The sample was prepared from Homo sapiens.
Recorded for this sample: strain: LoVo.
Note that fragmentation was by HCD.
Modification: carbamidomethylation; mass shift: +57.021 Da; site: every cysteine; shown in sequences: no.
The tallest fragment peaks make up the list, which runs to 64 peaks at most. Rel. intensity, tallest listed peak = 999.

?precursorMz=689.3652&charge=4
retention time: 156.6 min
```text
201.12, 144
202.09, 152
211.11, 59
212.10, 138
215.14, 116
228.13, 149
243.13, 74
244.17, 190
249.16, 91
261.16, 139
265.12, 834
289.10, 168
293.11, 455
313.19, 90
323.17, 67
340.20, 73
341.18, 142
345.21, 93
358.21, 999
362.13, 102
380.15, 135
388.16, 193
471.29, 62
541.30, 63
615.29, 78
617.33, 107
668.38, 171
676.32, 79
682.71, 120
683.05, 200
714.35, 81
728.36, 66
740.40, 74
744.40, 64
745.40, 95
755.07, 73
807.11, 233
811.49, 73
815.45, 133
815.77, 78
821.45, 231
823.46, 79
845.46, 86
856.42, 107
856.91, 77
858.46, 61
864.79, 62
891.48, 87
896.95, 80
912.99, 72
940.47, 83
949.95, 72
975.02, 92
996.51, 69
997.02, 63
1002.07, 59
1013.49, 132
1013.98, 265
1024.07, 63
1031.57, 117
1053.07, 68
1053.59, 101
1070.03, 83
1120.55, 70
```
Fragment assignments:
  358.21 y3
  807.11 y22+++
  668.38 y18+++
  341.18 y3-NH3
  261.16 y2
  313.19 internal-PSK
  740.40 y20+++
  340.20 y3-H2O
  811.49 y7
  541.30 internal-PSKLD
  471.29 y4
  1002.07 y18++
Best hit: [+43.0058]-YESLTDPSKLDSGKELHINLIPNK
Conf.: 0.80
Other candidates: YESLTDPSKLDSGK[+43.0058]ELHINLIPNK - 0.05; other - 0.15
Precursor neutral mass: 2753.432 Da